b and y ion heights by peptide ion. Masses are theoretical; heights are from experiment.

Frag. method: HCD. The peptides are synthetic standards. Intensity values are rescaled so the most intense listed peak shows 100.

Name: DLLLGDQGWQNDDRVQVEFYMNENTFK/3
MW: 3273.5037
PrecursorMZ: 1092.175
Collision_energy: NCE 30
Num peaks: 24
147.113 4 y1
229.118 100 b2
294.181 8 y2
342.202 91 b3
395.229 5 y3
455.286 7 b4
509.272 7 y4
752.357 18 y6
812.415 5 b8
883.398 15 y7
960.451 7 y15 2+
1046.461 14 y8
1074.986 21 y17 2+
1139.016 21 y18 2+
1193.530 18 y9
1232.055 7 y19 2+
1260.566 29 y20 2+
1322.572 21 y10
1324.595 20 y21 2+
1382.109 12 y22 2+
1383.627 5 b23 2+
1410.620 43 y23 2+
1421.641 8 y11
1467.162 17 y24 2+

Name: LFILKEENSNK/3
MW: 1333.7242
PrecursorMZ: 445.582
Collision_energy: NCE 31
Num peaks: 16
147.113 23 y1
261.156 60 y2
261.160 60 b2
348.188 6 y3
374.244 4 b3
424.709 63 y7 2+
462.231 11 y4
481.251 82 y8 2+
537.793 100 y9 2+
537.795 100 b9 2+
591.273 13 y5
594.817 5 b10 2+
611.327 84 y10 2+
720.316 59 y6
848.411 63 y7
961.495 38 y8

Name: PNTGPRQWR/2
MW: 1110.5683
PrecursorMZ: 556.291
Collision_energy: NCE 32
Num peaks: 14
175.119 100 y1
212.103 72 b2
313.151 23 b3
361.198 17 y2
371.709 6 y5 2+
400.220 14 y6 2+
450.744 26 y7 2+
469.236 6 b8 2+
489.257 15 y3
507.765 25 y8 2+
623.326 13 b6
751.385 13 b7
900.480 5 y7
937.464 49 b8

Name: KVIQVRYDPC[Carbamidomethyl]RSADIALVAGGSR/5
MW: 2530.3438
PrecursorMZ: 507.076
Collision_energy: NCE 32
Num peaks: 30
175.119 12 y1
188.601 1 y4 2+
224.119 8 y5 2+
228.171 3 b2
262.151 2 y2
273.653 4 y6 2+
319.172 12 y3
341.255 1 b3
362.745 1 b6 2+
376.194 78 y4
447.231 100 y5
478.249 1 y14 3+
501.601 1 b12 3+
501.790 15 b8 2+
515.288 2 y11 2+
546.299 24 y6
563.623 41 b14 3+
601.317 23 b15 3+
603.297 2 y17 3+
624.996 50 b16 3+
630.332 1 b10 2+
659.383 4 y7
662.691 5 b17 3+
708.382 1 b11 2+
730.421 1 y8
844.930 16 b14 2+
901.473 14 b15 2+
936.991 44 b16 2+
993.533 8 b17 2+
1002.573 6 b8

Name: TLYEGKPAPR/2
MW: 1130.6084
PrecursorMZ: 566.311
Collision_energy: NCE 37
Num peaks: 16
175.119 6 y1
215.139 43 b2
272.172 10 y2
284.682 1 y5 2+
313.193 3 y6 2+
343.209 3 y3
377.714 3 y7 2+
378.202 7 b3
440.262 100 y4
459.246 16 y8 2+
515.788 5 y9 2+
568.357 8 y5
625.378 75 y6
754.421 61 y7
917.484 99 y8
1030.568 4 y9

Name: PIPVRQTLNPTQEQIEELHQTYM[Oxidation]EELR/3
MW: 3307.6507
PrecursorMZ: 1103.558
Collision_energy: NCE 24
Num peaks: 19
175.119 14 y1
211.144 14 b2
288.203 27 y2
611.780 38 y9 2+
668.322 27 y10 2+
732.843 33 y11 2+
797.364 22 y12 2+
801.934 30 b14 2+
858.476 19 b15 2+
917.936 25 y14 2+
957.435 42 y7
1019.600 46 b9
1044.060 43 b18 2+
1085.493 100 y8
1112.590 86 b19 2+
1176.619 60 b20 2+
1222.552 55 y9
1227.143 22 b21 2+
1593.721 25 y12

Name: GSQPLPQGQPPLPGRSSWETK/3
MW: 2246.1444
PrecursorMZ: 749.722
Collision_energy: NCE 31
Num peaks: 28
145.061 5 b2
147.113 4 y1
248.160 16 y2
273.119 9 b3
370.172 15 b4
377.203 2 y3
483.256 5 b5
524.265 6 y9 2+
563.282 3 y4
580.807 2 y10 2+
629.333 6 y11 2+
650.314 1 y5
677.859 62 y12 2+
741.889 1 y13 2+
770.399 17 y14 2+
834.429 7 y15 2+
882.955 100 y16 2+
893.448 2 y7
939.497 5 y17 2+
950.469 1 y8
988.023 26 y18 2+
1047.522 27 y9
1160.606 2 y10
1257.659 12 y11
1354.711 67 y12
1482.770 2 y13
1539.791 9 y14
1764.903 1 y16

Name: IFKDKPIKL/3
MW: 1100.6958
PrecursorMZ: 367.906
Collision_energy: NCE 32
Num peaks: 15
132.102 21 y1
235.670 16 y4 2+
260.197 100 y2
261.160 5 b2
373.281 11 y3
421.279 25 y7 2+
470.334 72 y4
485.808 3 b8 2+
494.813 22 y8 2+
504.282 5 b4
598.429 25 y5
632.377 3 b5
713.456 55 y6
729.429 30 b6
841.551 16 y7

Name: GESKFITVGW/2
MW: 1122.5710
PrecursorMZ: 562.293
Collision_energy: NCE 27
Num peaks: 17
187.071 7 b2
205.097 50 y1
262.119 100 y2
274.103 1 b3
361.187 7 y3
382.203 1 b7 2+
402.198 3 b4
462.235 7 y4
549.267 7 b5
575.319 2 y5
662.351 21 b6
722.387 1 y6
763.398 15 b7
850.482 2 y7
862.467 33 b8
919.488 24 b9
937.514 13 y8

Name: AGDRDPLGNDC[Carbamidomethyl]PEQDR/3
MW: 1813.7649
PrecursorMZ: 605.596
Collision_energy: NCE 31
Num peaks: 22
129.066 2 b2
175.119 10 y1
290.146 3 y2
322.654 27 y5 2+
363.182 4 b7 2+
391.693 5 b8 2+
402.669 6 y6 2+
418.204 10 y3
448.715 3 b9 2+
506.228 20 b10 2+
515.221 14 b5
547.247 9 y4
612.274 5 b6
644.300 100 y5
725.358 29 b7
782.379 13 b8
804.331 14 y6
896.422 12 b9
919.357 7 y7
1011.449 18 b10
1090.422 7 y9
1171.480 4 b11

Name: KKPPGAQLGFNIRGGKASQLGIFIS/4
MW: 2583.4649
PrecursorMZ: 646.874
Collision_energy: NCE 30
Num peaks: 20
106.050 44 y1
129.102 100 b2 2+
219.134 44 y2
257.197 30 b2
290.184 5 b6 2+
342.203 5 b10 3+
354.214 9 b7 2+
410.756 14 b8 2+
508.324 13 b5
512.801 5 b10 2+
574.337 5 b17 3+
589.332 5 y12 2+
646.034 29 b19 3+
702.736 21 b21 3+
707.420 7 b7
740.431 45 b22 3+
789.453 57 b23 3+
882.991 20 y17 2+
939.533 13 y18 2+
968.547 11 b19 2+

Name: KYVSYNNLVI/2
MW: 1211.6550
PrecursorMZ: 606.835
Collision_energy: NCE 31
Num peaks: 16
132.102 21 y1
231.170 28 y2
292.166 3 b2
321.168 1 b5 2+
378.190 3 b6 2+
391.234 16 b3
435.211 33 b7 2+
478.266 11 b4
491.753 11 b8 2+
541.287 1 b9 2+
641.329 10 b5
755.372 23 b6
869.415 100 b7
921.504 3 y8
982.499 71 b8
1081.568 11 b9

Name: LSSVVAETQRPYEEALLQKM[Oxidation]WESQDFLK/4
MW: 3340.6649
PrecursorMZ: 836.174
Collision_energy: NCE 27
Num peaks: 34
147.113 14 y1
201.123 37 b2
260.197 5 y2
288.155 9 b3
387.224 13 b4
407.265 12 y3
486.292 5 b5
522.292 5 y4
557.329 4 b6
664.321 8 y10 2+
728.350 3 y11 2+
730.873 7 b13 2+
737.383 11 y6
784.893 5 y12 2+
787.420 3 b8
809.739 5 y19 3+
841.435 6 y13 2+
852.425 7 y20 3+
866.425 8 y7
876.953 6 y14 2+
886.107 14 y21 3+
887.455 4 b16 2+
929.122 32 y22 3+
941.474 4 y15 2+
952.801 91 y23 3+
985.823 100 y24 3+
1018.846 11 y25 3+
1047.857 52 y26 3+
1052.505 10 y8
1076.868 36 y27 3+
1199.540 11 y9
1327.635 6 y10
1328.657 5 y21 2+
1455.694 4 y11